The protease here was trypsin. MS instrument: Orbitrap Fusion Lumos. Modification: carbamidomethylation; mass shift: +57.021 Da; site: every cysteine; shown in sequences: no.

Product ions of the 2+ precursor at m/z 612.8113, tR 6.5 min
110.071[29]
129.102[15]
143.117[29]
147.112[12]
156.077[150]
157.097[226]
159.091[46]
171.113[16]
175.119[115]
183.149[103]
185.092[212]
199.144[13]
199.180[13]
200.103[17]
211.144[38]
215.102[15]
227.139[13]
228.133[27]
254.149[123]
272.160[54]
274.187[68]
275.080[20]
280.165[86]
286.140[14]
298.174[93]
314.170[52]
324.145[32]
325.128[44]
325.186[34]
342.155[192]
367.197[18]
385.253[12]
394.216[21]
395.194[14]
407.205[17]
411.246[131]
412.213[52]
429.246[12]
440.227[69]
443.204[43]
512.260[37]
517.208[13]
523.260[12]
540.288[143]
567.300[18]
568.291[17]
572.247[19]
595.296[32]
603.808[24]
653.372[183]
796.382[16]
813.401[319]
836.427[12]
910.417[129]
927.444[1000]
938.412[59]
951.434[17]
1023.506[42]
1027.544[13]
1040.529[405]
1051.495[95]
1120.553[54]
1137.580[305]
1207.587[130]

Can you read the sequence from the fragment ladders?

Precursor m/z = 612.8113, charge = 2+, neutral mass = 1223.608 Da.

The y ladder begins at 19.018 (water plus a proton) and is read from the C-terminus:
y1 175.119: +156.101 = R
y2 274.187: +99.068 = V
y3 411.246: +137.059 = H
y4 540.288: +129.042 = E
y5 653.372: +113.084 = L/I
y6 813.401: +160.029 = C(+57.02)
y7 927.444: +114.043 = N
y8 1040.529: +113.085 = L/I
y9 1137.580: +97.051 = P
MH+ minus the last y ion: 87.04 = S

Reading from the N-terminal end, the b series starts at a proton (1.007):
b2 185.092: +184.085 = a gap (could be P + S, in either order)
b3 298.174: +113.082 = L/I
b4 412.213: +114.039 = N
b5 572.247: +160.034 = C(+57.02)
b? 951.434: +379.187 = unidentified residues
Remainder from the last b ion to MH+ minus water: 255.17 = a gap (could be R + V, in either order)

The peptide in the match is SPINCLEHVR, at 1223.608 Da by calculation. Note that the steps do not separate L from I.

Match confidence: very strong
Peak annotations:
mz,ion
110.071,H immonium
157.097,a2
175.119,y1
183.149,internal-PI-CO
185.092,b2
211.144,internal-PI
228.133,internal-IN
274.187,y2
275.080,internal-NC
280.165,b3-H2O
298.174,b3
325.186,internal-PIN
394.216,y3-NH3
395.194,b4-NH3
407.205,y6²⁺
411.246,y3
412.213,b4
512.260,y8-NH3²⁺
517.208,internal-NCLE
523.260,y4-NH3
540.288,y4
572.247,b5
603.808,precursor-H2O²⁺
653.372,y5
813.401,y6
910.417,y7-NH3
927.444,y7
951.434,b8
1023.506,y8-NH3
1040.529,y8
1120.553,y9-NH3
1137.580,y9